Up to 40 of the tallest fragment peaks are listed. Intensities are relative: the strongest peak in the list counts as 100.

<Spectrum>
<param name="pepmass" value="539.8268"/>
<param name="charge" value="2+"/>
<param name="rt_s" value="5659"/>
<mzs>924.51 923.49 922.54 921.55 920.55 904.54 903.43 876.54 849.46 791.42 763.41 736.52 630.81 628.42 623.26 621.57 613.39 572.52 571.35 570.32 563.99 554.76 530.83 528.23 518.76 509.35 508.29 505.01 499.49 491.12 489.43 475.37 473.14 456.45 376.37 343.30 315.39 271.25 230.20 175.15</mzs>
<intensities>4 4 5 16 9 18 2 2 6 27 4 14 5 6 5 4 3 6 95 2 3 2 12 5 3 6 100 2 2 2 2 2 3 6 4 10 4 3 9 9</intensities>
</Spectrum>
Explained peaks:
175.15	y1
271.25	y2-NH3
315.39	a1
343.30	b1
456.45	b2
508.29	y4
509.35	y4 iso1
530.83	prec-H2O²⁺
571.35	b3
572.52	b3 iso1
623.26	y5
628.42	b4
736.52	y6
763.41	a5
791.42	b5
904.54	b6
Ranked matches:
  (tmt)-LIDGYIR (confidence 99%)
Monoisotopic mass: 1077.6385 Da | Matched intensity: 77% | Bonds covered: 6 of 6 | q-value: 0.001 | Source protein: Actin binding protein (PAPYR_10646, A0ABQ8U8B9) | Protein positions: 154-160 | Measured neutral mass: 1077.639 Da

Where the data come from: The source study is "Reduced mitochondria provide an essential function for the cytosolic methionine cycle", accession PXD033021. The sample is from Paratrimastix pyriformis. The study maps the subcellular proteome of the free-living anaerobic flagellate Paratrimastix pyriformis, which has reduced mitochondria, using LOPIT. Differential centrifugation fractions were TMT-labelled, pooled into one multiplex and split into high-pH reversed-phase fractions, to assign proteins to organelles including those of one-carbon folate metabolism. The sample: material: cells; tmt channels: differential centrifugation subcellular fractions (LOPIT). Protein digestion was performed with trypsin. The measurements used Orbitrap Fusion as the mass spectrometer and CID for fragmentation. Fragment m/z values are accurate only to about 0.5.